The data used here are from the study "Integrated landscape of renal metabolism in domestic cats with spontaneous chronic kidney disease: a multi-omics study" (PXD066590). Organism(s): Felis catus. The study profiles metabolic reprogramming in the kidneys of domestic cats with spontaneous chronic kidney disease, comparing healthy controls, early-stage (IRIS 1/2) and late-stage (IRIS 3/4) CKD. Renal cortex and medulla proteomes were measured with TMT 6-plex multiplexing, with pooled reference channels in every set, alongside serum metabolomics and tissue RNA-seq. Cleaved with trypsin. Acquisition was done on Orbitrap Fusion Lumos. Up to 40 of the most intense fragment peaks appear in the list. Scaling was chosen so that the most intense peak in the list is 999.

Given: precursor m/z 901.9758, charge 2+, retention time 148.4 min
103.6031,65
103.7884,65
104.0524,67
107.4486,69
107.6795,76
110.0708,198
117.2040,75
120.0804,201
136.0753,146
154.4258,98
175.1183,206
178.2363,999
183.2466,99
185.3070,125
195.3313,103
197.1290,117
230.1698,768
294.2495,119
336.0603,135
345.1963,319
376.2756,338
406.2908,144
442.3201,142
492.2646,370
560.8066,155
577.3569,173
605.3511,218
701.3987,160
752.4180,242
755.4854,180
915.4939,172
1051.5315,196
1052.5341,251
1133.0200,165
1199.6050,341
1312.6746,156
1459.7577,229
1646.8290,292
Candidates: {"(+229.16)-DFLFLGANVQYMR": 0.90}
Formula: C81[13C]4H128N19[15N]O21S
Calculated mass: 1801.9388 Da
Cleavages seen: 5 of 12
From protein: Lipopolysaccharide-binding protein (LBP, A0ABI8A2Q5)
Position in protein: 484-496
Residues the ladder does not order: L5-M12
Assignments: 104.0524 immonium M; 120.0804 immonium F; 136.0753 immonium Y; 175.1183 y1; 230.1698 tag ion; 345.1963 b1; 492.2646 b2; 577.3569 a3; 605.3511 b3; 752.4180 b4; 1051.5315 y9; 1052.5341 y9 13C